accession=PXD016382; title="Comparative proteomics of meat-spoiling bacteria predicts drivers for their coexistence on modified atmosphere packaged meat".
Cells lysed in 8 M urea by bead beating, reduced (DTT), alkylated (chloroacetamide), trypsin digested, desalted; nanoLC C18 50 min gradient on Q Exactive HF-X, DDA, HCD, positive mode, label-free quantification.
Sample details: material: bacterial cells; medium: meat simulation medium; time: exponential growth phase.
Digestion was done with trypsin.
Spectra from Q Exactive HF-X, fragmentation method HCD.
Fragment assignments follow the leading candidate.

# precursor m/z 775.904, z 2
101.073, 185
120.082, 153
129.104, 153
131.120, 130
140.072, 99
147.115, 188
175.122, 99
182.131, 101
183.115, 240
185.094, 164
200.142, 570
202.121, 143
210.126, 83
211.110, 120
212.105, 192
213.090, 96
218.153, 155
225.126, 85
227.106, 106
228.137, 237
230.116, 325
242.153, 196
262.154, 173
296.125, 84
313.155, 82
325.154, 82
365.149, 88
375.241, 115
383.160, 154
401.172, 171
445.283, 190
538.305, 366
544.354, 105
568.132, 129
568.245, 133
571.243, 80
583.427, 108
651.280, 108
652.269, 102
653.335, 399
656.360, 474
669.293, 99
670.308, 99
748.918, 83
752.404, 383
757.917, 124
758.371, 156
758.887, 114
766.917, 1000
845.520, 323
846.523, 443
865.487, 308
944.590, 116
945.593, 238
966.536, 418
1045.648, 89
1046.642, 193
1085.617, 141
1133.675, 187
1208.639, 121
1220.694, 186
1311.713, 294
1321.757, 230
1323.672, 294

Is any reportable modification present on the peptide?
Modifications to report: none.

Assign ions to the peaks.
175.122 y1 +R; 262.154 y2 +S; 375.241 y3 +L; 538.305 y4 +Y; 653.335 y5 +D; 752.404 y6 +V; 865.487 y7 +L; 966.536 y8 +T; 1208.639 y10 +NQ; 1323.672 y11 +D; 228.137 b2 +QV; 210.126 b2-H2O; 211.110 b2-NH3; 325.154 b3-H2O; 568.245 b5-NH3; 669.293 b6-NH3; 101.073 a1; 200.142 a2

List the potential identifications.
QVDNQTLVDYLSR, probability 0.99
Looks chimeric with: QTTSSTVSTLVNLAK (2+, m/z 775.44): 147.115 y1; 218.153 y2; 230.116 b2; 445.283 y4; 544.354 y5; 845.520 y8; 944.590 y9